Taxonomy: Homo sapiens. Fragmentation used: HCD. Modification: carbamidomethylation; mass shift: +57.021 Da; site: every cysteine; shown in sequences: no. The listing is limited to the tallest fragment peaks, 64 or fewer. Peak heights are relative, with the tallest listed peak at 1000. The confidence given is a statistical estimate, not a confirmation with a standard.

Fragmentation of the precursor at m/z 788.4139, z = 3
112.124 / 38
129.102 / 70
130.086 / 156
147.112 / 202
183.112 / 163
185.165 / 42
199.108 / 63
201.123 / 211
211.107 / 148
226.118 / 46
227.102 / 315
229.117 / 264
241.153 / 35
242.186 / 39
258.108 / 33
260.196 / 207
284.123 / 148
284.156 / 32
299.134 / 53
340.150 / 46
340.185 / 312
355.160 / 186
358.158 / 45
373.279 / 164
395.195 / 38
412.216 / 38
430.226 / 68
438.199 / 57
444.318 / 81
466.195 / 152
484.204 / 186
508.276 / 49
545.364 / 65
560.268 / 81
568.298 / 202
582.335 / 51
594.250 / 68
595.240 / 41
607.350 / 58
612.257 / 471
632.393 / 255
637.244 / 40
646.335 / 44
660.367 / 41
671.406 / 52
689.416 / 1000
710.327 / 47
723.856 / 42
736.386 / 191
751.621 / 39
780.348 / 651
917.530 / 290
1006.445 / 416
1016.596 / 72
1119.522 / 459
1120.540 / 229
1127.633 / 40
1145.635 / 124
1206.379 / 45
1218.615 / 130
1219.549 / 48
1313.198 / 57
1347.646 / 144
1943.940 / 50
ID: PGEAEQPAPELVEVEVGSTALLK, 0.99
Molecular formula: C104H171N25O37
Error: -2.9 ppm
Matched intensity: 81%
Source protein: Cell surface glycoprotein MUC18 (MCAM, P43121)
Protein positions: 25-47
Protein's organism: Homo sapiens
Neutral mass: 2362.220 Da
Fragment assignments: 147.112 (y1 +K), 260.196 (y2 +L), 373.279 (y3 +L), 444.318 (y4 +A), 545.364 (y5 +T), 632.393 (y6 +S), 689.416 (y7 +G), 917.530 (y9 +EV), 1016.596 (y10 +V), 1145.635 (y11 +E), 284.123 (b3 +PGE), 355.160 (b4 +A), 484.204 (b5 +E), 612.257 (b6 +Q), 780.348 (b8 +PA), 1006.445 (b10 +PE), 1119.522 (b11 +L), 1347.646 (b13 +VE), 129.102 (y1-H2O), 130.086 (y1-NH3), 242.186 (y2-H2O), 671.406 (y7-H2O), 1127.633 (y11-H2O), 466.195 (b5-H2O), 594.250 (b6-H2O), 595.240 (b6-NH3), 199.108 (internal-PE-CO), 201.123 (internal-VE-CO), 211.107 (internal-VE-H2O), 226.118 (internal-QP), 227.102 (internal-PE), 229.117 (internal-VE), 258.108 (internal-EQ), 340.150 (internal-EVE-H2O), 340.185 (internal-PEL), 358.158 (internal-EVE), 508.276 (internal-PAPEL), 568.298 (internal-PELVE)